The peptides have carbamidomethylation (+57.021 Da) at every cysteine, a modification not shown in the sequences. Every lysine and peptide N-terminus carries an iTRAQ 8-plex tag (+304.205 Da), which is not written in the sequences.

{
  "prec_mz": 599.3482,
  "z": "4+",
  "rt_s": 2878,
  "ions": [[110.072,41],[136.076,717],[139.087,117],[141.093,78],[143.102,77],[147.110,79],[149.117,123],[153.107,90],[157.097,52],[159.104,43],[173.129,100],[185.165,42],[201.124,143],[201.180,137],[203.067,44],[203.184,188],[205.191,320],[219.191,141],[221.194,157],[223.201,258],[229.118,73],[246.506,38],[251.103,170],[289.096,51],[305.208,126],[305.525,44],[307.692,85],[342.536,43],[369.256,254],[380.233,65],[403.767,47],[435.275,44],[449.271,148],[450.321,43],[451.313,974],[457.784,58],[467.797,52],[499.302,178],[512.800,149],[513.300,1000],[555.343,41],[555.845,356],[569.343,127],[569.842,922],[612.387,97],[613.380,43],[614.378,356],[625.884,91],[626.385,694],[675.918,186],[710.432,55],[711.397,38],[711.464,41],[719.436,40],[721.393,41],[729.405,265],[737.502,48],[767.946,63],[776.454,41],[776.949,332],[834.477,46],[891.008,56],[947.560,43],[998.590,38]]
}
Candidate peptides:
1. KCQILVSDIDYK (confidence 99%)
PTMs: only the fixed ones
Molecular formula: C86[13C]21H180N25[15N]3O30S
Error: -5.0 ppm
Bonds covered: 11 of 11
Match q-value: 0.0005
Order taken from the database: none
Identified fragments: 513.300 b3²⁺; 451.313 y1; 569.842 b4²⁺; 136.076 immonium Y; 626.385 b5²⁺; 614.378 y2; 776.949 b8²⁺; 729.405 y3; 369.256 b1²⁺; 675.918 b6²⁺; 449.271 b2²⁺; 201.124 int(DI-CO); 305.208 tag ion; 307.692 y2²⁺; 229.118 int(DI); 767.946 b8-H2O²⁺; 891.008 b10²⁺; 710.432 b7-H2O²⁺; 289.096 int(CQ); 737.502 b1; 203.067 int(SD); 719.436 b7²⁺; 711.397 y3-H2O

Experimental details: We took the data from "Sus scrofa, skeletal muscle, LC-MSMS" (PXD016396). The specimen is from Sus scrofa domesticus. The sample: run type: fraction series; strain: Duroc x Landrace x Large White crossbred; material: longissimus dorsi skeletal muscle; multiplexed diets: control (1.31% lysine), lysine deficiency (0.83% lysine), lysine rescue, pooled reference; fraction: 14. Proteins were subjected to digestion with trypsin. Fragmentation by HCD; spectra measured on Orbitrap Fusion.